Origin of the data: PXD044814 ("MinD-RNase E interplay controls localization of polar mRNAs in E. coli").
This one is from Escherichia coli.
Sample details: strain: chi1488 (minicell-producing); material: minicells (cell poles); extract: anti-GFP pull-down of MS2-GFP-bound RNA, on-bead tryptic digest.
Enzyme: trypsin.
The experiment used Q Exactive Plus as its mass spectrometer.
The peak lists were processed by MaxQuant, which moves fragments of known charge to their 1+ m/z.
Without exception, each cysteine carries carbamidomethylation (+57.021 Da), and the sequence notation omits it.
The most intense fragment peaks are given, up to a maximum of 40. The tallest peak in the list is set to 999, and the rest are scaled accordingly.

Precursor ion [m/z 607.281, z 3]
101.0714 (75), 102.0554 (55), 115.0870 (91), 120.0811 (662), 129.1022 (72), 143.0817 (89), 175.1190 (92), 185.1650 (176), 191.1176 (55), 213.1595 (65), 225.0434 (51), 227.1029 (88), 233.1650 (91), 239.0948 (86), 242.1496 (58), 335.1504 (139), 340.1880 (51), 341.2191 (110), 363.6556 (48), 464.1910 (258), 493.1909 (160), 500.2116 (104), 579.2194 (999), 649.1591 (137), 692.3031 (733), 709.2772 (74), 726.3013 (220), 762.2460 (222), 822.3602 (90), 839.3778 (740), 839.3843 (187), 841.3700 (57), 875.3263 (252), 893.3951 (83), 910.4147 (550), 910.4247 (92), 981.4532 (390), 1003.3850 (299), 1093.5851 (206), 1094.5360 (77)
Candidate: AAENNPELAAFIDECR, 0.99
Mods: only the fixed ones | Explained intensity: 73% | From protein: Leucine--tRNA ligase (leuS, Q8XBN8) | Protein's organism: Escherichia coli | Residues whose order the peaks leave open: E3-N5, P6-E7
Peak assignments:
mz,ion
102.0554,imm(E)
115.0870,a2
120.0811,imm(F)
143.0817,b2
175.1190,y1
227.1029,int. PE
335.1504,y2
340.1880,int. PEL
464.1910,y3
500.2116,b5
579.2194,y4
692.3031,y5
709.2772,b7-NH3
726.3013,b7
822.3602,b8-NH3
839.3778,y6
839.3843,b8
893.3951,b9-NH3
910.4147,y7
910.4247,b9
981.4532,b10
1094.5360,y9